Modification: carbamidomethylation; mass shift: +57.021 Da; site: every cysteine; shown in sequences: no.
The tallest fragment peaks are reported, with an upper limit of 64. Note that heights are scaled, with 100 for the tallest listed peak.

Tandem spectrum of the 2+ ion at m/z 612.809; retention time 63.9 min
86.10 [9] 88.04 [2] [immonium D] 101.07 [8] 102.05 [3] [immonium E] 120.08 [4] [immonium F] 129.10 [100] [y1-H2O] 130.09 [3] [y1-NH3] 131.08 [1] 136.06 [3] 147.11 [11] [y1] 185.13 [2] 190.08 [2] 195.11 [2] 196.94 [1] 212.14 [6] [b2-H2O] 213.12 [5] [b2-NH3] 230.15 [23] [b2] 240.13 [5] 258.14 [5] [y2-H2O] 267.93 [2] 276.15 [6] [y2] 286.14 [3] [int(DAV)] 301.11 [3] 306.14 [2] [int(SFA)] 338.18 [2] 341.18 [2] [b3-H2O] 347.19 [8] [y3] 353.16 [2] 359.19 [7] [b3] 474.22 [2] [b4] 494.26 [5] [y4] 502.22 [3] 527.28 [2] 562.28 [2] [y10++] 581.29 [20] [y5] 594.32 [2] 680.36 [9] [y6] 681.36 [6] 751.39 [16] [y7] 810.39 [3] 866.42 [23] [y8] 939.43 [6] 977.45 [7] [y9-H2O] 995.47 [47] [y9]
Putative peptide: TKEDAVSFAEK
Chance of being right: 99%
Not ruled out: none
Theoretical neutral mass: 1223.6034 Da
Matched intensity: 84%
Bond coverage: 10 of 10
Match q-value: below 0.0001
Source protein: NADH dehydrogenase [ubiquinone] iron-sulfur protein 4, mitochondrial (EGK_16476, A0A8J8XAH3)
Protein positions: 129-139
Taxon: Macaca mulatta
Measured neutral mass: 1223.603 Da

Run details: The study's record names Macaca mulatta and Rattus norvegicus. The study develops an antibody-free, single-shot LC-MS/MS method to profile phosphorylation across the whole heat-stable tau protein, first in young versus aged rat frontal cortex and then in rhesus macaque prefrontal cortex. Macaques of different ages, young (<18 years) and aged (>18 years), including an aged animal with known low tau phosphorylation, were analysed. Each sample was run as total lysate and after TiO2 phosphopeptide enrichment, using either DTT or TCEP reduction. The digest was prepared with trypsin. Which instrument? Q Exactive.